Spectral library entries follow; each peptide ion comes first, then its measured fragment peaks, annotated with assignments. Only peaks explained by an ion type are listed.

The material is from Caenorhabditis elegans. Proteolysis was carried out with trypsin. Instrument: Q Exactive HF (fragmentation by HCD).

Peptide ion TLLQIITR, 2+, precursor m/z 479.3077
86.096,100 [imm L/I] 101.071,6 [imm Q]
175.119,14 [y(1)] 187.144,88 [a(2)]
215.138,33 [b(2)] 242.150,7 [internal LQ]
276.166,4 [y(2)] 306.698,5 [y(5)-18(2+)]
389.251,7 [y(3)] 502.335,24 [y(4)]
630.392,31 [y(5)] 743.477,42 [y(6)]
Estimated confidence: secure, 99%

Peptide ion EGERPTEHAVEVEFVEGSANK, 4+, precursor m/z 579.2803
169.061,2 [b(2)-18] 186.088,2 [internal AN]
201.123,7 [internal VE-28] 219.149,10 [internal FV-28]
229.118,11 [internal VE] 243.145,3 [y(2)-18]
244.129,9 [y(2)-17] 247.145,4 [internal FV]
256.093,3 [internal EGS-18] 261.156,19 [y(2)]
274.103,3 [internal EGS] 277.120,3 [internal EF]
294.144,2 [y(6)-18(2+)] 315.168,2 [y(3)-17]
330.141,2 [internal GSAN] 332.192,10 [y(3)]
352.682,3 [y(7)(2+)] 358.162,3 [internal EVE]
376.186,2 [internal VEF] 419.225,9 [y(4)]
458.234,3 [y(5)-18] 459.705,4 [b(8)-18(2+)]
468.712,20 [b(8)(2+)] 472.214,2 [b(4)]
476.246,49 [y(5)] 495.225,6 [b(9)-18(2+)]
504.231,45 [b(9)(2+)] 544.761,4 [b(10)-18(2+)]
553.765,33 [b(10)(2+)] 587.278,21 [y(6)-18]
605.289,71 [y(6)] 609.279,11 [b(11)-18(2+)]
618.286,100 [b(11)(2+)] 658.816,8 [b(12)-18(2+)]
667.820,43 [b(12)(2+)] 704.356,17 [y(7)]
723.336,11 [b(20)(3+)] 732.341,97 [b(13)(2+)]
796.870,3 [b(14)-18(2+)] 799.358,5 [b(7)]
805.877,21 [b(14)(2+)] 851.422,7 [y(8)]
936.417,8 [b(8)] 1007.455,6 [b(9)]
1078.531,2 [a(10)] 1106.522,7 [b(10)]
1235.562,3 [b(11)]
Estimated confidence: secure, 99%

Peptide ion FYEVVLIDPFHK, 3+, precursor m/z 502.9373
110.071,9 [imm H] 120.081,100 [imm F]
136.076,39 [imm Y] 266.160,9 [y(2)-18]
283.145,48 [a(2)] 284.172,23 [y(2)]
311.138,15 [b(2)] 440.179,24 [b(3)]
528.293,52 [y(4)] 539.248,10 [b(4)]
643.321,12 [y(5)] 756.401,9 [y(6)]
Estimated confidence: secure, 99%